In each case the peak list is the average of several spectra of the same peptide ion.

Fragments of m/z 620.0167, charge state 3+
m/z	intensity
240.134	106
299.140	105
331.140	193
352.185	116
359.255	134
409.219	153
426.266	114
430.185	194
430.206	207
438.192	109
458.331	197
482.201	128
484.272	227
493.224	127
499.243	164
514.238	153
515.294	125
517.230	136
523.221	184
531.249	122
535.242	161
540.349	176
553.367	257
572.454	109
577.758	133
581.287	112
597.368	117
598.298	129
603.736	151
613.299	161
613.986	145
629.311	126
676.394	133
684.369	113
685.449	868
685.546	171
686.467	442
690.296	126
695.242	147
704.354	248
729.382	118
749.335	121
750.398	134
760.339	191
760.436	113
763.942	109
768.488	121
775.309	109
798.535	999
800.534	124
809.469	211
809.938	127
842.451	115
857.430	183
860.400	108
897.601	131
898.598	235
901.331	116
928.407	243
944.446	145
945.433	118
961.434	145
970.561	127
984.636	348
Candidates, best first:
- GC(+57.02)IVSQ(+0.98)DLSVINLVIVK [near certain]
Modified residues: carbamidomethylation on C2 and deamidation on Q6
Chemical formula: C82H144N20O26S
Monoisotopic mass: 1857.0281 Da
Order taken from the database: G1-I3, Q6-L8, N12-L13, I15-K17
Annotated peaks:
- b3, 331.140
- y3, 359.255
- b4, 430.206
- y4, 458.331
- b5, 517.230
- y10-H2O²⁺, 540.349
- y6, 685.449
- y7, 798.535
- y8, 897.601
- b9, 961.434
- y9, 984.636

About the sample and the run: The specimen is from Zea mays. The experiment used CID for fragmentation.